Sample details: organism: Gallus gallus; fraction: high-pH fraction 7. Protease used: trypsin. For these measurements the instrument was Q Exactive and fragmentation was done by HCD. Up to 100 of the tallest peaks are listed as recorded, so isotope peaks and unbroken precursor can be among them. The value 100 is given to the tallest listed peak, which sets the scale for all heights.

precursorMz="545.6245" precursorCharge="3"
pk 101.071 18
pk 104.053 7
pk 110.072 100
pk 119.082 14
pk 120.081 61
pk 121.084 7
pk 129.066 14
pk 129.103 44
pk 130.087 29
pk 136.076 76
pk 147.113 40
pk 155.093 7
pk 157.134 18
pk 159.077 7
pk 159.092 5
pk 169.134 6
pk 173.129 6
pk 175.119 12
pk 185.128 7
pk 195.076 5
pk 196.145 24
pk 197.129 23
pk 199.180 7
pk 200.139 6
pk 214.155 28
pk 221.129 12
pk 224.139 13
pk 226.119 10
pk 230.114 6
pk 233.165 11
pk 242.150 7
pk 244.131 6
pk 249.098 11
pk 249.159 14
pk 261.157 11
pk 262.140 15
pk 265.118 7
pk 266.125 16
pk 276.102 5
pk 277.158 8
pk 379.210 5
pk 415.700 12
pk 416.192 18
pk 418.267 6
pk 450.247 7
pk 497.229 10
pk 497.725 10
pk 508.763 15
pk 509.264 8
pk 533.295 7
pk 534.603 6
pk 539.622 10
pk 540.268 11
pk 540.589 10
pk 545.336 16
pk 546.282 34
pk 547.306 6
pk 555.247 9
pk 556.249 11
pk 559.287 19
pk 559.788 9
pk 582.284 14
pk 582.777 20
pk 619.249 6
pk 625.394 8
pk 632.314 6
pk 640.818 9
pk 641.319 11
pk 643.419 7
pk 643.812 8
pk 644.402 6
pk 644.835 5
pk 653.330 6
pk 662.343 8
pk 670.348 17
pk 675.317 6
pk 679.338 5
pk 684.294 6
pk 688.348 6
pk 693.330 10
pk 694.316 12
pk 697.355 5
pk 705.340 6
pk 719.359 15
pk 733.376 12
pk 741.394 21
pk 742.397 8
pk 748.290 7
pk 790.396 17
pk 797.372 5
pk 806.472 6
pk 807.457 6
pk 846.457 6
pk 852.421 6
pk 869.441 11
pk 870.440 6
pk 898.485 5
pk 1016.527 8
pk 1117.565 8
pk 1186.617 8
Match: QILYTFQAHDSAIK
How sure: 99%
Modifications: none; Chemical formula: C75H115N19O22; Explained intensity: 51%; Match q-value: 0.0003
Ion assignments:
101.071 → a1
110.072 → imm H
120.081 → imm F
121.084 → imm F isotope
129.103 → y1-H2O
130.087 → y1-NH3
136.076 → imm Y
147.113 → y1
157.134 → internal AI-CO
159.077 → internal SA
185.128 → internal AI
214.155 → a2
224.139 → b2-H2O
242.150 → b2
265.118 → internal YT
418.267 → y4
508.763 → y9++
509.264 → y9++ isotope
533.295 → y5
539.622 → prec-H2O+++
559.287 → y10++
559.788 → y10++ isotope
640.818 → y11++
641.319 → y11++ isotope
643.812 → b11-H2O++
653.330 → y6-NH3
670.348 → y6
679.338 → b12-H2O++
697.355 → y12++
741.394 → y7
742.397 → y7 isotope
852.421 → y8-NH3
869.441 → y8
870.440 → y8 isotope
1016.527 → y9
1117.565 → y10